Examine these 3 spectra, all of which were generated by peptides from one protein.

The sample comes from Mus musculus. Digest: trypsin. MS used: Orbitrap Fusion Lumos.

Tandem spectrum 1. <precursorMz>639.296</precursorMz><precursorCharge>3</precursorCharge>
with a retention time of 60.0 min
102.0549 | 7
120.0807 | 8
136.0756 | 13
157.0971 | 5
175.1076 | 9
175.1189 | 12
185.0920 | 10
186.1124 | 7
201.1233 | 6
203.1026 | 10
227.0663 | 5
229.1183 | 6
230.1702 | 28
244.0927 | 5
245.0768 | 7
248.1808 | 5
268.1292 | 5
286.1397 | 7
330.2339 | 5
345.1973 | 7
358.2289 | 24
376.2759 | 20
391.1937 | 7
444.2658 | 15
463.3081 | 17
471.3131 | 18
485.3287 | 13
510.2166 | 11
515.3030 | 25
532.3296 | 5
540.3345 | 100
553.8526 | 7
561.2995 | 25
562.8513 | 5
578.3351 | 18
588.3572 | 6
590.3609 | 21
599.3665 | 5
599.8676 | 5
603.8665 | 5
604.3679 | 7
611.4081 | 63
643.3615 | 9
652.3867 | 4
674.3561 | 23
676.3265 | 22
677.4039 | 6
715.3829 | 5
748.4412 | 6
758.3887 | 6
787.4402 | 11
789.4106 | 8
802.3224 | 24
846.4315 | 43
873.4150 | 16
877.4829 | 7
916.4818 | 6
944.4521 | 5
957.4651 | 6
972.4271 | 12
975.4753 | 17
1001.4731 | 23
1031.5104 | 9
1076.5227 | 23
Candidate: [TMT6plex]-DVAQDDAGLYEC[Methylthio]VSR
ID confidence: firm
Annotation:
ion	m/z
imm(E)	102.0549
imm(Y)	136.0756
y1	175.1189
intact tag	230.1702
int(DAG)	244.0927
b1	345.1973
b2	444.2658
y4	510.2166
b3	515.3030
b4	643.3615
b5	758.3887
y6	802.3224
b6	873.4150
b7	944.4521
y8	972.4271
b8	1001.4731

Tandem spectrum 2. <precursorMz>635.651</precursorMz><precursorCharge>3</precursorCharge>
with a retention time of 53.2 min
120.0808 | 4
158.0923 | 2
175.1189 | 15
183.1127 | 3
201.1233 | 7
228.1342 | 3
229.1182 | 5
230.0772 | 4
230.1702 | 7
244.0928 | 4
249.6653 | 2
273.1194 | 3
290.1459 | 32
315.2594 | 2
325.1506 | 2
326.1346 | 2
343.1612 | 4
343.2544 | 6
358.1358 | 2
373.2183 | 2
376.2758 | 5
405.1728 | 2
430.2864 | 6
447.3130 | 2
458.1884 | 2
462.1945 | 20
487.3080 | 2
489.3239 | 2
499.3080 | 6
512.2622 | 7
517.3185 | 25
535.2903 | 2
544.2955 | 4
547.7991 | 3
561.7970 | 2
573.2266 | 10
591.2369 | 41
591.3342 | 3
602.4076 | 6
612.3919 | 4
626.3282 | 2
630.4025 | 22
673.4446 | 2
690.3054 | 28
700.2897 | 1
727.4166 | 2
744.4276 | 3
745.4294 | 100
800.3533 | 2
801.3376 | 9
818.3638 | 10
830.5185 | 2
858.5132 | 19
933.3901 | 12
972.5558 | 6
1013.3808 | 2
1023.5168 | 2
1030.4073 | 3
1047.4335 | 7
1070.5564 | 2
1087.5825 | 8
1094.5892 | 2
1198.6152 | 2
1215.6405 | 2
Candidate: [TMT6plex]-LSSIDLNDQVEGDDR
ID confidence: firm
Annotation:
ion	m/z
y1-NH3	158.0923
y1	175.1189
int(SI-H2O)	183.1127
int(SI)	201.1233
int(LN)	228.1342
int(ID)	229.1182
int(ND)	230.0772
intact tag	230.1702
int(DQ)	244.0928
y2-NH3	273.1194
y2	290.1459
a1	315.2594
int(DLN)	343.1612
b1	343.2544
int(NDQ)	358.1358
y3	405.1728
b2	430.2864
int(DLND)	458.1884
y4	462.1945
a3	489.3239
b3-H2O	499.3080
b3	517.3185
y5-H2O	573.2266
y5	591.2369
a4	602.4076
b4-H2O	612.3919
b4	630.4025
y6	690.3054
b5-H2O	727.4166
b5	745.4294
y7-H2O	800.3533
y7-NH3	801.3376
y7	818.3638
a6	830.5185
b6	858.5132
y8	933.3901
b7	972.5558
y9-NH3	1030.4073
y9	1047.4335
b8-NH3	1070.5564
b8	1087.5825
b9-NH3	1198.6152
b9	1215.6405

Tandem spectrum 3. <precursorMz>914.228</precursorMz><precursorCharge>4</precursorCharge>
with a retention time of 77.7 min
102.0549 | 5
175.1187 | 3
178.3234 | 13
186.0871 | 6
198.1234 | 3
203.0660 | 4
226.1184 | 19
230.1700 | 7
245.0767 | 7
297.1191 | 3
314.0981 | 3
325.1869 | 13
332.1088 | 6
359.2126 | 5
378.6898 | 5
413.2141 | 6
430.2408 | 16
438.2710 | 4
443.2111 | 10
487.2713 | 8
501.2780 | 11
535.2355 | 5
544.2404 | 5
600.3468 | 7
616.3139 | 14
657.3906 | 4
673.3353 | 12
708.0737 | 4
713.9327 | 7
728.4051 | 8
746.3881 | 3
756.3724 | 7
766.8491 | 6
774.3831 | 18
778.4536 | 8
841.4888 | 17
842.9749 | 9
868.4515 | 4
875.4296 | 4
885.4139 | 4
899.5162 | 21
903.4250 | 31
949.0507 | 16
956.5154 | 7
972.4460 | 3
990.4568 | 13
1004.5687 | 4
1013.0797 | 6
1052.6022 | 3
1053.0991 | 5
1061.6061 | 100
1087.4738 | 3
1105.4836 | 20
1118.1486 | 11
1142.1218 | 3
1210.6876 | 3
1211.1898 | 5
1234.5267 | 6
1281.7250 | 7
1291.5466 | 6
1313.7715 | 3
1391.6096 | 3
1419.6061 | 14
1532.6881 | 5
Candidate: [TMT6plex]-EQEGTESDEGQLPQVLEELK[TMT6plex]DLQVAPGTR
ID confidence: firm
Annotation:
ion	m/z
imm(E)	102.0549
y1	175.1187
int(GQ)	186.0871
int(PQ-CO)	198.1234
int(SD)	203.0660
int(PQ)	226.1184
intact tag	230.1700
int(DE)	245.0767
int(ESD-H2O)	314.0981
int(PQV)	325.1869
int(ESD)	332.1088
b1	359.2126
y4-NH3	413.2141
y4	430.2408
int(LPQV)	438.2710
b2	487.2713
y5	501.2780
y6	600.3468
b3	616.3139
y10^2	657.3906
b4	673.3353
y17^3	708.0737
y11^2	713.9327
y7	728.4051
a5	746.3881
b5-H2O	756.3724
b5	774.3831
y12^2	778.4536
y8	841.4888
y13^2	842.9749
a6	875.4296
b6-H2O	885.4139
y14^2	899.5162
b6	903.4250
y15^2	949.0507
y9	956.5154
b7-H2O	972.4460
b7	990.4568
y16-NH3^2	1004.5687
y16^2	1013.0797
y17-H2O^2	1052.6022
y17-NH3^2	1053.0991
y17^2	1061.6061
b8-H2O	1087.4738
b8	1105.4836
y18^2	1118.1486
y20^2	1210.6876
y20^2 M+1	1211.1898
b9	1234.5267
b10	1291.5466
y10	1313.7715
a11	1391.6096
b11	1419.6061
b12	1532.6881

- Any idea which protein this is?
  Obscurin (Obscn, A2AAJ9).